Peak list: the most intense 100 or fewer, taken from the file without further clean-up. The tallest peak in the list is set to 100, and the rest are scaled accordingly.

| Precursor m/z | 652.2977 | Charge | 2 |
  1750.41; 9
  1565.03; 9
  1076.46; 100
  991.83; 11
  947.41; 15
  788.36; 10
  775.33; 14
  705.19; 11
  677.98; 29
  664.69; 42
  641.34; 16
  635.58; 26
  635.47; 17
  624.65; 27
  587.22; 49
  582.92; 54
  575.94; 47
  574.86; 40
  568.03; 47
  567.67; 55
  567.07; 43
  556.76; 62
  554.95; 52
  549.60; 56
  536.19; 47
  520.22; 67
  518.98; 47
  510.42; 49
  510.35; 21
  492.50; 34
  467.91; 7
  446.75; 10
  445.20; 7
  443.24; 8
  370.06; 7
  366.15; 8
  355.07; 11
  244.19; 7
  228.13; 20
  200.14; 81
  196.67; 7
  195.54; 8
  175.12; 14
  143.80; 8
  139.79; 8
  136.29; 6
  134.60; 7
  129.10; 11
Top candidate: NIETANQGGEDR [90%]
Cleavages seen: 4 of 11
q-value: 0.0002
Protein match: MIF4G domain-containing protein (Tb09.160.3980, Q38F09)
Location: 251-262
Species: Trypanosoma brucei
Neutral mass: 1302.581 Da
Fragment matches:
1076.46 → y10
200.14 → a2
228.13 → b2
947.41 → y9
775.33 → y7
175.12 → y1

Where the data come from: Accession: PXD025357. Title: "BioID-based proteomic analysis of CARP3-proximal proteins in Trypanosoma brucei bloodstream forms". Taxon: Trypanosoma brucei. Sample details: material: cells; time: bloodstream form. The sample was digested using trypsin. Measured on Q Exactive. Fragment m/z values are singly charged equivalents where a charge could be assigned, and as recorded otherwise.